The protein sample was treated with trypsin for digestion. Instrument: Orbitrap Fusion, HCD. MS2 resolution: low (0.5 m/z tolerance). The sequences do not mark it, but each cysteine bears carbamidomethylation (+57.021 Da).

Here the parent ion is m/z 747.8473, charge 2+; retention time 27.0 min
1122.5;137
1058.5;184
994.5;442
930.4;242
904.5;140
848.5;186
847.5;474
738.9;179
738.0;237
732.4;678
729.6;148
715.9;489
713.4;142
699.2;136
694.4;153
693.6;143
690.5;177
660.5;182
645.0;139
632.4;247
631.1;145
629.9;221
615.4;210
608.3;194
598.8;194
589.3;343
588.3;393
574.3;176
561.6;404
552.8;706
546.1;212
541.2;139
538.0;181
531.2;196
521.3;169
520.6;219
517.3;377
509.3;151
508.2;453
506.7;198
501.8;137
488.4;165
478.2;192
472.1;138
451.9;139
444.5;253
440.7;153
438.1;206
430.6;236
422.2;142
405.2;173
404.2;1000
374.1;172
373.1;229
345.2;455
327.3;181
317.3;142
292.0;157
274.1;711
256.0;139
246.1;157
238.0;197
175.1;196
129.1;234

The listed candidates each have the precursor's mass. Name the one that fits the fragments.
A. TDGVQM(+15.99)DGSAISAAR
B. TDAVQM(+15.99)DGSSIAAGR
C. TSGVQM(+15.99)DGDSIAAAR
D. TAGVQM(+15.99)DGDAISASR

Result: A, TDGVQM(+15.99)DGSAISAAR.

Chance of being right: 99%
Peak identities:
  175.1 y1
  246.1 y2 or a3
  256.0 b3-H2O
  274.1 b3
  317.3 y3
  345.2 a4
  373.1 b4
  404.2 y4
  405.2 y4 isotope
  517.3 y5
  561.6 y11++
  588.3 y6
  631.1 b6-NH3
  732.4 y8
  847.5 y9
  848.5 y9 isotope
  994.5 y10
  1122.5 y11